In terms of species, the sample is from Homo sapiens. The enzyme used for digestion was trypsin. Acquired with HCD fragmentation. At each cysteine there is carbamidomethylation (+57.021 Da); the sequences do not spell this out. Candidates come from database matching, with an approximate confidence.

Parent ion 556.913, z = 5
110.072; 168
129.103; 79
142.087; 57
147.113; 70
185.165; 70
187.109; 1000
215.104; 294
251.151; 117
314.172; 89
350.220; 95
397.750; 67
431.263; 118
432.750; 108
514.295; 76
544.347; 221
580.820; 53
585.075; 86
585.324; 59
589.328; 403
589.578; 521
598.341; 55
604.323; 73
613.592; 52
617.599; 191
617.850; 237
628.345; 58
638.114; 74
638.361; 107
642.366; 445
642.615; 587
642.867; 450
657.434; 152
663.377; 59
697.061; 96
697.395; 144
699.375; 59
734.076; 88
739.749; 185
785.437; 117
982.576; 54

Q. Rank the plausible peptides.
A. DVVLHQTSGRIHNKNVSTHLIGNIK [very strong]

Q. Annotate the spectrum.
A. imm. H = 110.072 | y1-H2O = 129.103 | y1 = 147.113 | a2 = 187.109 | b2 = 215.104 | internal LH = 251.151 | b3 = 314.172 | internal VLH = 350.220 | y7²⁺ = 397.750 | y4 = 431.263 | y5 = 544.347 | y11²⁺ = 598.341 | y6 = 657.434 | y18³⁺ = 663.377 | y19³⁺ = 697.061 | y19³⁺ 13C = 697.395 | y20³⁺ = 739.749 | y21³⁺ = 785.437 | y9 = 982.576

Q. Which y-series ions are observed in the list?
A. y1, y4, y5, y6, y7, y9, y11, y18, y19, y20 and y21.

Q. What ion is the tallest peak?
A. The peak at m/z 187.109 comes from a2, that is, the first 2 residues (DV), charge 1+, minus CO.

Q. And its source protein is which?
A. KICSTOR complex protein ITFG2 (ITFG2, Q969R8), residues 239 to 263.